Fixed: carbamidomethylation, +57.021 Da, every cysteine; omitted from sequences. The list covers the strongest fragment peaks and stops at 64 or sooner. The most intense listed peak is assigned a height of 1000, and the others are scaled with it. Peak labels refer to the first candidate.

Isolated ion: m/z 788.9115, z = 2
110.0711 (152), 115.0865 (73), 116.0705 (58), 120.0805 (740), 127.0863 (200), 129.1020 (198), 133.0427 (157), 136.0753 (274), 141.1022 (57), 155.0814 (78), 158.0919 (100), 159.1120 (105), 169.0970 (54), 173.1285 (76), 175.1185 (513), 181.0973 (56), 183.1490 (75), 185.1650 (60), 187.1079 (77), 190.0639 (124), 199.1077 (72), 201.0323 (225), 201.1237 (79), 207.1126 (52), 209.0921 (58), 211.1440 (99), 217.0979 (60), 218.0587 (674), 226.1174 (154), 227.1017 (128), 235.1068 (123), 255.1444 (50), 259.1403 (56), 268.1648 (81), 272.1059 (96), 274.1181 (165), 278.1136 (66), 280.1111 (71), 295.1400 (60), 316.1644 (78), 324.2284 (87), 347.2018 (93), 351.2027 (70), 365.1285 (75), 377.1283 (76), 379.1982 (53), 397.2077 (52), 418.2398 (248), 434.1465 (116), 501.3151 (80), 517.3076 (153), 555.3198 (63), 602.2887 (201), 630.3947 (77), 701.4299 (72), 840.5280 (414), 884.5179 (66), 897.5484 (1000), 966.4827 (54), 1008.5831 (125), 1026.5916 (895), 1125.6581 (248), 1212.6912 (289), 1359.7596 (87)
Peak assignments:
897.5484	y9
1026.5916	y10
120.0805	immonium F
218.0587	b2
175.1185	y1
840.5280	y8
1212.6912	y12
1125.6581	y11
418.2398	y4
127.0863	internal GP-CO
133.0427	immonium C(cam)
517.3076	y5
1008.5831	y10-H2O
190.0639	a2
235.1068	internal FS
434.1465	b4-H2O
159.1120	internal SV-CO
158.0919	y1-NH3
211.1440	internal PL
347.2018	y3
1359.7596	y13
324.2284	internal PLL
268.1648	internal GPL
155.0814	internal GP
187.1079	internal SV
630.3947	y6
183.1490	internal PL-CO
365.1285	b3
217.0979	internal FS-H2O
259.1403	y2-NH3
169.0970	internal SV-H2O
207.1126	internal FS-CO
397.2077	internal EGPL
Ranked matches:
* GCFSVEGPLLVAATR | 99%
Modified residues: only the fixed ones | Theoretical neutral mass: 1575.8079 Da | Precursor error: +0.3 ppm | Intensity explained: 71% | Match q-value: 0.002 | Protein's organism: Vicugna pacos | Peptide ends: one end was not made by the enzyme | Order not shown by the fragments: G1-C2, P8-L9, A13-T14

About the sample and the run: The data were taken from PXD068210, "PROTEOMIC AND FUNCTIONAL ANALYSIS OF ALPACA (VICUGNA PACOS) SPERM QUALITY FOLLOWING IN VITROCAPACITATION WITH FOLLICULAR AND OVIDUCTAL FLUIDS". The sample was taken from Vicugna pacos. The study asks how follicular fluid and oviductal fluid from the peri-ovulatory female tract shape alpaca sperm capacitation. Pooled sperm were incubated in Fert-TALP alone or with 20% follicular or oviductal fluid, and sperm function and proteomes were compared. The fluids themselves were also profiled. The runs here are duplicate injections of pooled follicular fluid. Conditions of this sample: material: follicular fluid; time: preovulatory (7-9 mm follicles). Digestion of the proteins employed trypsin. The measurements used Q Exactive as the mass spectrometer and HCD for fragmentation.